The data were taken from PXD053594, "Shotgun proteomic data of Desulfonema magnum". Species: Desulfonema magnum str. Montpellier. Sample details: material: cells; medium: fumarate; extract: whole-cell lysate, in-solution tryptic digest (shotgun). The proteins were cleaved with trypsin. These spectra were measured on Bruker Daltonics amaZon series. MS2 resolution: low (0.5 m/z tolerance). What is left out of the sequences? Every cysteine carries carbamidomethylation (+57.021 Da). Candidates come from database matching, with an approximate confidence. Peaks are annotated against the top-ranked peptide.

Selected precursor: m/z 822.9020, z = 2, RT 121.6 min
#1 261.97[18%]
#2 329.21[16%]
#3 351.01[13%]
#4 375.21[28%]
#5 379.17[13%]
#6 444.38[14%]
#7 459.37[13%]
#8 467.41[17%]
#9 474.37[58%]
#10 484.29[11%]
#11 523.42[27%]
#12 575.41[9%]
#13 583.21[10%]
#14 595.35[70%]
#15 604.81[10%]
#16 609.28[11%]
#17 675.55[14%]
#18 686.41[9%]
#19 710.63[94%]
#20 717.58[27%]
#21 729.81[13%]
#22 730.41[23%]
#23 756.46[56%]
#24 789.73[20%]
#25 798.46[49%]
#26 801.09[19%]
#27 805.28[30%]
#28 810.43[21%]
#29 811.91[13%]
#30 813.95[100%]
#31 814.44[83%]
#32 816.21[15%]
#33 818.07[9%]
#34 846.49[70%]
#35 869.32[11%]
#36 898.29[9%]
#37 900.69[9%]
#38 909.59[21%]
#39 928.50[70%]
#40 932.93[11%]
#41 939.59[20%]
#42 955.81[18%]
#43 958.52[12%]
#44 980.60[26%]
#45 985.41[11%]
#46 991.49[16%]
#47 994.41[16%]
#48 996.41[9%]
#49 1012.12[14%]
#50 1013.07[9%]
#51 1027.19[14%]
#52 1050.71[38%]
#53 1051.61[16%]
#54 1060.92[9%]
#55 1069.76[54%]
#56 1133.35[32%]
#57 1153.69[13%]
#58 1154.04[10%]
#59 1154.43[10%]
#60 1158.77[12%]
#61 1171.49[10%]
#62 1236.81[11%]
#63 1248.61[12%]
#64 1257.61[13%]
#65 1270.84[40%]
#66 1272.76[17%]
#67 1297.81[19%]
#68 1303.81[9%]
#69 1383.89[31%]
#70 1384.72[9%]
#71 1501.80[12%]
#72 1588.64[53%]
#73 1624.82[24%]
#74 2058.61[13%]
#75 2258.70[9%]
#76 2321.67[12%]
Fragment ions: {"261.97": "y2+", "375.21": "y3+", "474.37": "y4+", "717.58": "y7+", "846.49": "y8+", "1050.71": "y10+", "675.55": "y13++", "595.35": "b6+", "928.50": "b9+", "985.41": "b10+", "1171.49": "b12+", "1270.84": "b13+", "1383.89": "b14+", "1153.69": "b12-H2O+", "813.95": "precursor-H2O++", "1051.61": "y10+ M+1", "1384.72": "b14+ M+1"}
Possible sequences: {"[-17.0265]-QIANNAGFEGSVVIDK": "secure"}
PTMs: cyclisation to pyroglutamate on the N-terminus
Monoisotopic mass: 1643.8155 Da
Error: -15.8 ppm
Intensity explained: 35%
Backbone bonds with an ion: 8 of 15
Taxon: Desulfonema magnum
Order not shown by the fragments: Q1-A3, N4-A6, G7-F8, S11-V12, D15-K16